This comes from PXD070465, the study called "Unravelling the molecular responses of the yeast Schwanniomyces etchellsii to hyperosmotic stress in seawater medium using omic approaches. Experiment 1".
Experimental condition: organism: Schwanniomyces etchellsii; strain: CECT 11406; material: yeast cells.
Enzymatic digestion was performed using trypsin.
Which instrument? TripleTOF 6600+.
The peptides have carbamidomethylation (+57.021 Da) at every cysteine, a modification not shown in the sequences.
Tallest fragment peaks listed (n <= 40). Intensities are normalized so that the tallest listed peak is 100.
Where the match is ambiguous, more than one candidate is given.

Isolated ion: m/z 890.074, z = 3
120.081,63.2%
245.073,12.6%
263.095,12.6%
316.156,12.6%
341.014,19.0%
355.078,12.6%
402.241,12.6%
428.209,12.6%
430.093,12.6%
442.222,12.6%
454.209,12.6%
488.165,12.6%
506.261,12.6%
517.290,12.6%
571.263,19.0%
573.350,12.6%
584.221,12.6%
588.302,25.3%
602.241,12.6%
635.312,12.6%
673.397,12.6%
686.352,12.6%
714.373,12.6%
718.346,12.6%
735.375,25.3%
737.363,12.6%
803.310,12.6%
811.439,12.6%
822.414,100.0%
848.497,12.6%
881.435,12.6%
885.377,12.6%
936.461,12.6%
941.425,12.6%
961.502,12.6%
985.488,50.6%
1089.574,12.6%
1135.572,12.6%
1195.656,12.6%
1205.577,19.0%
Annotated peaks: 402.24 [y3], 588.30 [y5], 735.38 [y6], 822.41 [y7], 985.49 [y8], 506.26 [b5], 635.31 [b6], 961.50 [b9], 1205.58 [b11], 718.35 [y6-NH3], 488.17 [int(NDEE)], 120.08 [immonium F]
Possible sequences:
* TSGIFEVLNDEEDSFYSFADLNR (90%)
Mods: none
Chemical formula: C118H170N28O43
Theoretical neutral mass: 2667.1977 Da
Share of listed intensity explained: 49%
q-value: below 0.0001
Observed mass: 2667.200 Da
Stretches of unproven order: T1-F5, V7-N9, D10-E11, E12-F15, A19-D20, L21-R23